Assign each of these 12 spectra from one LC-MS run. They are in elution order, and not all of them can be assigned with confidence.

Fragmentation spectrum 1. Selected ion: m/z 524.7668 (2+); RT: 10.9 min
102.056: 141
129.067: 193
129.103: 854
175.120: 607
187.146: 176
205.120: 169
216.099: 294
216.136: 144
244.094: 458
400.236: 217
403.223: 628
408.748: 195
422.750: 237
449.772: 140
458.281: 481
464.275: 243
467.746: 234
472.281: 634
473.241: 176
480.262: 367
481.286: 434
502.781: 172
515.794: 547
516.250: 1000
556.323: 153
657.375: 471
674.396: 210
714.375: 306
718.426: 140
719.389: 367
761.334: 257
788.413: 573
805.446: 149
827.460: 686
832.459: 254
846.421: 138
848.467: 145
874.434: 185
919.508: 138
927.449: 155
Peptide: NEMTERIR
ID confidence: secure, 99%
Modifications: none
Precursor error: +5.6 ppm
Share of listed intensity explained: 40%
Peak annotations: imm(E) = 102.056, y1 = 175.120, a2 = 216.099, b2 = 244.094, y6 2+ = 403.223, y7 2+ = 467.746, prec-NH3 2+ = 516.250, y4-NH3 = 556.323, y5-NH3 = 657.375, y5 = 674.396, b6 = 761.334, y6-NH3 = 788.413, y6 = 805.446

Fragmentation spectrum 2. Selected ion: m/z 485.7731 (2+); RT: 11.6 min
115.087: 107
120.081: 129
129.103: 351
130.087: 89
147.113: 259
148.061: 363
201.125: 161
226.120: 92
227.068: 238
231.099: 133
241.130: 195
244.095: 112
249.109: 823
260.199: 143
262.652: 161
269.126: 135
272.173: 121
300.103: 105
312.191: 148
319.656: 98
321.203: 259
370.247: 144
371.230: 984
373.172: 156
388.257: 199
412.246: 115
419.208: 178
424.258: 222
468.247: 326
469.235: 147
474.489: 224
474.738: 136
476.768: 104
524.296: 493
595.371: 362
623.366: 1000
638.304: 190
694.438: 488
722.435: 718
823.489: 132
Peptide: ARAPQVVTE
ID confidence: probable, 95%
Modifications: none
Precursor error: +7.5 ppm
Share of listed intensity explained: 49%
Peak annotations: y1 = 148.061, y2-H2O = 231.099, y2 = 249.109, b5 2+ = 262.652, b8 2+ = 412.246, internal-PQVV = 424.258, prec-H2O 2+ = 476.768, b5 = 524.296, a6 = 595.371, b6 = 623.366, a7 = 694.438, b7 = 722.435, b8 = 823.489

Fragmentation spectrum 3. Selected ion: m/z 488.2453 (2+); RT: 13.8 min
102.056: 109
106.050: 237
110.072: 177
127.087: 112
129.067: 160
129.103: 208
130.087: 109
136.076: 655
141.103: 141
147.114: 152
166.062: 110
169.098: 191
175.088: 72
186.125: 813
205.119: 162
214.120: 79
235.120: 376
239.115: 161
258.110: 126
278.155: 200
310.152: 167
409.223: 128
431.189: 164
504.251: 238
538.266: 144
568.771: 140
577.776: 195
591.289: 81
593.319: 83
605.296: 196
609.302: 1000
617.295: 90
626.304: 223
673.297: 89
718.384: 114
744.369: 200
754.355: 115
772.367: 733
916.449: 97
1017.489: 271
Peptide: AGEITPEMK
ID confidence: probable, 90%
Modifications: none
Precursor error: +1.8 ppm
Share of listed intensity explained: 18%
Peak annotations: imm(E) = 102.056, b2 = 129.067, y1-H2O = 129.103, y1-NH3 = 130.087, y1 = 147.114, b3 = 258.110, y2 = 278.155, y4 = 504.251, y5 = 605.296, y6 = 718.384

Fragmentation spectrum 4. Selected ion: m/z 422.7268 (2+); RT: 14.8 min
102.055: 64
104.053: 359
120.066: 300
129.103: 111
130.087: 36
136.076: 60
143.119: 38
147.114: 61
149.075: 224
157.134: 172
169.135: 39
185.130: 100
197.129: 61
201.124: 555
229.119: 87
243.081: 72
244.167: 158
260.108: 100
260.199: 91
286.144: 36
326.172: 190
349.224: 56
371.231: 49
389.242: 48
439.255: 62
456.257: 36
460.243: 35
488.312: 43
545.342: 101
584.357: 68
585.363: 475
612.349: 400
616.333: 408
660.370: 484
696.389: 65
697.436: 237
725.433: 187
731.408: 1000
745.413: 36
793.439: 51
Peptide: DLGVDTPK
ID confidence: secure, 98%
Modifications: none
Precursor error: +6.2 ppm
Share of listed intensity explained: 22%
Peak annotations: y1-H2O = 129.103, y1-NH3 = 130.087, y1 = 147.114, a2 = 201.124, b2 = 229.119, y2 = 244.167, b3 = 286.144, y4 = 460.243, y6 = 616.333

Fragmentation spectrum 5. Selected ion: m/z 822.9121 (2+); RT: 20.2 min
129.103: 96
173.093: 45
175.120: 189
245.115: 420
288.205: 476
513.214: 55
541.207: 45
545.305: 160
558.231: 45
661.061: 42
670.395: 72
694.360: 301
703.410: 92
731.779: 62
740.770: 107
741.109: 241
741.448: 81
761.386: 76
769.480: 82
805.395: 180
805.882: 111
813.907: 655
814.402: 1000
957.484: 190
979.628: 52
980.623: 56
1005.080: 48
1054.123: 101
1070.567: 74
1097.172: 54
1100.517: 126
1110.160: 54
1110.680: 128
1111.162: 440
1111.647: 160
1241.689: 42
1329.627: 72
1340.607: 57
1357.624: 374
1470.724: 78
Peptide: QENWIGRSEGAEIR
ID confidence: probable, 90%
Modifications: none
Precursor error: +4.9 ppm
Share of listed intensity explained: 58%
Peak annotations: y1 = 175.120, y2 = 288.205, b4-NH3 = 541.207, y5 = 545.305, b4 = 558.231, y12 2+ = 694.360, y7 = 761.386, prec-H2O 2+ = 813.907, prec-NH3 2+ = 814.402, y9-NH3 = 957.484, y10-NH3 = 1070.567, b9 = 1100.517, a12 = 1329.627, b12-NH3 = 1340.607, b12 = 1357.624, b13 = 1470.724

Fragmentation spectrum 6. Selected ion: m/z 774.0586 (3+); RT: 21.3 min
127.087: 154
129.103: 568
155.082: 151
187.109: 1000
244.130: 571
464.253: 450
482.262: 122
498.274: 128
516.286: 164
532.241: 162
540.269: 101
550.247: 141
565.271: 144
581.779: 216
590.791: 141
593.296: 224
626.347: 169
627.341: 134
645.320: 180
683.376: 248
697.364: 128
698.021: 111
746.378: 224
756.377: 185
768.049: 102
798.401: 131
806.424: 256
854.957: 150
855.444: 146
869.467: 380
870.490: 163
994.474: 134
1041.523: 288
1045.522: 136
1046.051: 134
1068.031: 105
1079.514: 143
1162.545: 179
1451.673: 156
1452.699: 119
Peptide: GTPTHAAAVTGDTVGDPLKDTAGPA
ID confidence: probable, 90%
Modifications: none
Precursor error: +8.5 ppm
Share of listed intensity explained: 50%
Peak annotations: internal-GP-CO = 127.087, internal-GP = 155.082, y2 = 187.109, y3 = 244.130, b12 2+ = 540.269, b6 = 565.271, b13-H2O 2+ = 581.779, b13 2+ = 590.791, prec-H2O 3+ = 768.049, y17-H2O 2+ = 798.401, b9 = 806.424, y9 = 869.467, b21-H2O 2+ = 994.474, y11 = 1041.523, b12 = 1079.514, b13-H2O = 1162.545, b16 = 1451.673

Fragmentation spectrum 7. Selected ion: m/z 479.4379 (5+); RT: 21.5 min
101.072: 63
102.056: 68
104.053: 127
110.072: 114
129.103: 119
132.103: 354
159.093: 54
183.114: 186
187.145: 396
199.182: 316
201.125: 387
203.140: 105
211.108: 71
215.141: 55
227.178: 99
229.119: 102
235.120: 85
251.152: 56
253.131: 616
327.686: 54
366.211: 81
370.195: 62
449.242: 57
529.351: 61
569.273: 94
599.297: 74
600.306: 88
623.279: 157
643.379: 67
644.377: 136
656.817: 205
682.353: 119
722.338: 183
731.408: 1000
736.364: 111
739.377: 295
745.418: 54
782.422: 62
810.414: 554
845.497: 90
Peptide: TLLHQDELMDNWHNAYHKK
ID confidence: probable, 90%
Modifications: none
Precursor error: +6.2 ppm
Share of listed intensity explained: 22%
Peak annotations: imm(Q) = 101.072, imm(E) = 102.056, imm(M) = 104.053, imm(H) = 110.072, y1-H2O = 129.103, imm(W) = 159.093, a2 = 187.145, b2 = 215.141, y7 2+ = 449.242, y9 2+ = 599.297, y10 2+ = 656.817, y11 2+ = 722.338

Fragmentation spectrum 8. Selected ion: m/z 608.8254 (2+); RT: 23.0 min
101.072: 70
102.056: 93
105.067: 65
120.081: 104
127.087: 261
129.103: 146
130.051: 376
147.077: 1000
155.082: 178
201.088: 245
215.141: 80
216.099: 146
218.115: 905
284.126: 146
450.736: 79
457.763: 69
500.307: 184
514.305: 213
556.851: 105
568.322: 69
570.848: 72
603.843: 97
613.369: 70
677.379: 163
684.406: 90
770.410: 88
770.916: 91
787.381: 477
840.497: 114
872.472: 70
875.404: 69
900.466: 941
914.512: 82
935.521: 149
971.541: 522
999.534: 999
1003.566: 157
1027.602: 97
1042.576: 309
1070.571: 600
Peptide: ALERGMELVAQ
ID confidence: favoured, 80%
Peak annotations: imm(Q) = 101.072, imm(E) = 102.056, y1-NH3 = 130.051, y1 = 147.077, y2-NH3 = 201.088, y2 = 218.115, b8 2+ = 450.736, b7 = 787.381, a8 = 872.472, b8 = 900.466, a9 = 971.541, b9 = 999.534, a10 = 1042.576, b10 = 1070.571

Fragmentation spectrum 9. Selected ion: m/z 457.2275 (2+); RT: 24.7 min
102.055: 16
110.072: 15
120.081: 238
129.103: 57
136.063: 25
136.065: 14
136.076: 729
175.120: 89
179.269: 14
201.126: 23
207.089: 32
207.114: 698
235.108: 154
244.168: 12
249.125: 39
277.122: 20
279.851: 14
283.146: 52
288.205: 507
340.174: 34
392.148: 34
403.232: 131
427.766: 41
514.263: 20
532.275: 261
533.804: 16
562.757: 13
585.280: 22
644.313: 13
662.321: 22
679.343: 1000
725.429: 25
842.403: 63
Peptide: AYFEDLR
ID confidence: secure, 99%
Modifications: none
Precursor error: +6.9 ppm
Share of listed intensity explained: 90%
Peak annotations: imm(E) = 102.055, imm(F) = 120.081, imm(Y) = 136.076, y1 = 175.120, a2 = 207.114, b2 = 235.108, y2 = 288.205, y5 2+ = 340.174, internal-FED = 392.148, y3 = 403.232, y4-H2O = 514.263, y4 = 532.275, y5-NH3 = 662.321, y5 = 679.343, y6 = 842.403

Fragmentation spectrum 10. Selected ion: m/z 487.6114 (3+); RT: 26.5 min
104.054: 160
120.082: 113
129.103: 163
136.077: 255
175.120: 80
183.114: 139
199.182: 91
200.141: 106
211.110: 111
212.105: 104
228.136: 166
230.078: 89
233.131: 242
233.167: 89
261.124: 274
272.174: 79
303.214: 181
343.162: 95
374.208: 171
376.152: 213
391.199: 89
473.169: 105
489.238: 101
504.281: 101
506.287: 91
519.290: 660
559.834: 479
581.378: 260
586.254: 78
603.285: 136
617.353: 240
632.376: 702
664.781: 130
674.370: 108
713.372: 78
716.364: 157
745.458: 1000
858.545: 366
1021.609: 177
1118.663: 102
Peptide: LNDPYILITDRK
ID confidence: secure, 99%
Modifications: none
Precursor error: +6.1 ppm
Share of listed intensity explained: 79%
Peak annotations: y1-H2O = 129.103, imm(Y) = 136.077, a2 = 200.141, b2-NH3 = 211.110, b2 = 228.136, internal-ND = 230.078, internal-PY-CO = 233.131, internal-PY = 261.124, y2 = 303.214, b3 = 343.162, internal-PYI = 374.208, internal-DPY = 376.152, internal-DPYI = 489.238, y4 = 519.290, y9 2+ = 559.834, b5-NH3 = 586.254, b5 = 603.285, y10 2+ = 617.353, y5 = 632.376, y11 2+ = 674.370, b6 = 716.364, y6 = 745.458, y7 = 858.545, y8 = 1021.609, y9 = 1118.663

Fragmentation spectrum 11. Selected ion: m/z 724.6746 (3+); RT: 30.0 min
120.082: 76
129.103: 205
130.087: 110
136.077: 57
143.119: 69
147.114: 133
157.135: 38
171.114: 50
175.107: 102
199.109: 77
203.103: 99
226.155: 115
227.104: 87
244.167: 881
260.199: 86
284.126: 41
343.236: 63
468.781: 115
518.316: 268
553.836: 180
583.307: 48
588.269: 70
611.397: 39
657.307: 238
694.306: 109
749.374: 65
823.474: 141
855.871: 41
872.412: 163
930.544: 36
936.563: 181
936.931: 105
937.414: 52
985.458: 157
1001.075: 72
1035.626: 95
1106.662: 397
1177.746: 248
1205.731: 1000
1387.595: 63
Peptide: TTPEGSIVPDAGFETGTDDLK and a sodium ion in place of a proton (+21.982 Da), position not fixed by the fragments
ID confidence: uncertain, 40%
Peak annotations: imm(F) = 120.082, y1-H2O = 129.103, y1-NH3 = 130.087, y1 = 147.114, a2 = 175.107, b2 = 203.103, y2 = 260.199, internal-PEG = 284.126, internal-PEGSIV = 583.307, y11 2+ = 588.269, y19 3+ = 657.307, y13 2+ = 694.306, y7 = 749.374, y17 2+ = 872.412, y18 2+ = 936.931, y19 2+ = 985.458, y13 = 1387.595

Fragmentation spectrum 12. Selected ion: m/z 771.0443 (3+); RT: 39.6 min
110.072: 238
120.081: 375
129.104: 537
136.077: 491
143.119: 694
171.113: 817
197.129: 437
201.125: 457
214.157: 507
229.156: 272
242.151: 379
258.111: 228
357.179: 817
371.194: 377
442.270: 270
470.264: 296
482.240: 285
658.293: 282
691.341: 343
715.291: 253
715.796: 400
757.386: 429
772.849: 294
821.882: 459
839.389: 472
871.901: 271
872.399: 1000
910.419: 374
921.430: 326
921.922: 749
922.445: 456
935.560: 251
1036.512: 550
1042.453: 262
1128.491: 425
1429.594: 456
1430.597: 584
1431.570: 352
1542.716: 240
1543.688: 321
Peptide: none found

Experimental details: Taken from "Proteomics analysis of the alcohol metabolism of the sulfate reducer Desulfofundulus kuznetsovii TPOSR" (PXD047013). The biological source of the sample is Desulfofundulus sp. TPOSR. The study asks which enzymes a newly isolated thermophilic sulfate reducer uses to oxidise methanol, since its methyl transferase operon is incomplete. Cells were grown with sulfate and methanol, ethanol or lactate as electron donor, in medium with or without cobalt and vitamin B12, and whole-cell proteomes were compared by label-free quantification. The digesting enzyme was trypsin. Acquisition details: instrument Orbitrap Exploris 480, fragmentation HCD.